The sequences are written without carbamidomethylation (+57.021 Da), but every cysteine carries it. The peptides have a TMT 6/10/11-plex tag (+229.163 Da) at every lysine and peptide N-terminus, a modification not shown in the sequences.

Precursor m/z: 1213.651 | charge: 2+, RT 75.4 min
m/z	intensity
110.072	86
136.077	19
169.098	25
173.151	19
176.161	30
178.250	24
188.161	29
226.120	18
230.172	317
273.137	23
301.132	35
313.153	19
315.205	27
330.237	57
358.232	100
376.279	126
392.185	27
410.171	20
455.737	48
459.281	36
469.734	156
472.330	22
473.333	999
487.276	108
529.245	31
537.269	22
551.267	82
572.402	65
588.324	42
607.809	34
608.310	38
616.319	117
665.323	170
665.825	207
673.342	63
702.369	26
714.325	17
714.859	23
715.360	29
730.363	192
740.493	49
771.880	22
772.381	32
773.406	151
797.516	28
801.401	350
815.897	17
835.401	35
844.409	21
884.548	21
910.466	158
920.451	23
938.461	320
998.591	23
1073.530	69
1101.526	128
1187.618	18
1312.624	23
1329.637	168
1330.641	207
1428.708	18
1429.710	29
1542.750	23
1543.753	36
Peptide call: QEEGGAHYLDVNSGPAVPK
Estimated probability: 99%
Other possibilities: none
PTMs: only the fixed ones; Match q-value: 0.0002; Protein's organism: Desulfitobacterium hafniense; Stretches of unproven order: P15-A16
Peak labels:
110.072	86	Imm-H
136.077	19	Imm-Y
169.098	25	internal PA
173.151	19	unknown
176.161	30	unknown
178.250	24	unknown
188.161	29	unknown
226.120	18	internal GPA
230.172	317	tag ion
273.137	23	internal HY-CO
301.132	35	internal HY
313.153	19	internal SGPA
315.205	27	unknown
330.237	57	a1
358.232	100	b1
376.279	126	y1
392.185	27	internal YLD
410.171	20	unknown
455.737	48	unknown
459.281	36	a2
469.734	156	unknown
472.330	22	unknown
473.333	999	y2
487.276	108	b2
529.245	31	internal HYLD
537.269	22	unknown
551.267	82	unknown
572.402	65	y3
588.324	42	a3
607.809	34	b9++
608.310	38	b9++ 13C
616.319	117	b3
665.323	170	b10++
665.825	207	b10++ 13C
673.342	63	b4
702.369	26	a5
714.325	17	unknown
714.859	23	b11++
715.360	29	b11++ 13C
730.363	192	b5
740.493	49	y5
771.880	22	b12++
772.381	32	b12++ 13C
773.406	151	a6
797.516	28	y6
801.401	350	b6
815.897	17	unknown
835.401	35	b14-NH3++
844.409	21	unknown
884.548	21	y7
910.466	158	a7
920.451	23	b7-H2O
938.461	320	b7
998.591	23	y8
1073.530	69	a8
1101.526	128	b8
1187.618	18	unknown
1312.624	23	b10-NH3
1329.637	168	b10
1330.641	207	b10 13C
1428.708	18	b11
1429.710	29	b11 13C
1542.750	23	b12
1543.753	36	b12 13C

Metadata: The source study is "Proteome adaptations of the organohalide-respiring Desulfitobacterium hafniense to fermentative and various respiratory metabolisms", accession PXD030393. Species: Desulfitobacterium hafniense DCB-2. Experimental condition: strain: DCB-2; material: cells; extract: OFF-Gel peptide fraction; fraction: 02. Enzyme: trypsin. Recorded with HCD fragmentation (instrument: Orbitrap Fusion Lumos).